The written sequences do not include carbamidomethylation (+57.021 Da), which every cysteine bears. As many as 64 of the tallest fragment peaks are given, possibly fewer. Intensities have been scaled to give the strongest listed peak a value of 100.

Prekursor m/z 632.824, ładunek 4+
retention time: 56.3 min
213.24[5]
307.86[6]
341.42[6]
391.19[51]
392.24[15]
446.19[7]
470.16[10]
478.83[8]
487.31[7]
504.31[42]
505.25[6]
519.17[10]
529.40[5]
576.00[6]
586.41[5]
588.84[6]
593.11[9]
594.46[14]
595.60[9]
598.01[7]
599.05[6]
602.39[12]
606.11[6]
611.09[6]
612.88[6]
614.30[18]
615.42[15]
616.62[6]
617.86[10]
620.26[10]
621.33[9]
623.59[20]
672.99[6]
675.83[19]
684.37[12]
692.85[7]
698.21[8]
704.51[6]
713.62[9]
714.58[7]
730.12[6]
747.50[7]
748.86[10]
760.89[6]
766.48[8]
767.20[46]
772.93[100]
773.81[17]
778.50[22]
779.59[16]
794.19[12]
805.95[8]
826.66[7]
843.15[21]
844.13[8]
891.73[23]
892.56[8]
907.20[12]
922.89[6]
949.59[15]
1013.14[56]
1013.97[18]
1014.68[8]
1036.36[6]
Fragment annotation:
772.93 y19^3+
1013.14 b17^2+
391.19 y3
767.20 y12^2+
504.31 y4
891.73 b15^2+
778.50 b13^2+
675.83 b17^3+
614.30 y5-18
392.24 y3 M+1
713.62 b18^3+
805.95 y20^3+
747.50 y6
505.25 y4 M+1
213.24 b2
Suggested sequence: LVAERLPESEHFFPEDQITDR
P(correct): 99%
Also possible: nothing close
Mods: none; Theoretical neutral mass: 2527.2343 Da; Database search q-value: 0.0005

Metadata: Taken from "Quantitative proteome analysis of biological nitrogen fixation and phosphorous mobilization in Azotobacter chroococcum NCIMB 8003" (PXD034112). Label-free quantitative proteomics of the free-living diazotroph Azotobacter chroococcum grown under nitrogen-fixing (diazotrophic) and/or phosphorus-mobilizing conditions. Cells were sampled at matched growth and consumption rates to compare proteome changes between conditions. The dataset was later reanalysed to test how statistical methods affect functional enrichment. Sample conditions: organism: Azotobacter chroococcum; strain: NCIMB 8003; material: cells. The peptides come from proteins digested with trypsin. Run on Orbitrap Fusion, fragmented with CID. Fragments were measured at unit resolution, so match them within 0.5 m/z.